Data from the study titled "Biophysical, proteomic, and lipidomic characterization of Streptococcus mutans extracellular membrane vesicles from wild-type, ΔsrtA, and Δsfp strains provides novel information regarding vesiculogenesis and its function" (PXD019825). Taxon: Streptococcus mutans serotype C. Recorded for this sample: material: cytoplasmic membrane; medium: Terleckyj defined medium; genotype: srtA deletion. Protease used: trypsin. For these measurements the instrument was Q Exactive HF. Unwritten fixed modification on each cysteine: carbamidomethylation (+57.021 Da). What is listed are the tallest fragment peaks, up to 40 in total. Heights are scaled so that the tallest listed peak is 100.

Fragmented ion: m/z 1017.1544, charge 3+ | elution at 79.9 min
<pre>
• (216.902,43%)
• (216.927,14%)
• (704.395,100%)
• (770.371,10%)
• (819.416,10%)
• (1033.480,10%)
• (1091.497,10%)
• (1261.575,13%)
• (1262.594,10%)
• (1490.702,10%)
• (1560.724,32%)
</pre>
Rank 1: ALDDTSVNSEVTGTVAEVNNDVDPSGKTSK
ID confidence: possible
Labelled peaks:
y7	704.395
y8	819.416
b16	1560.724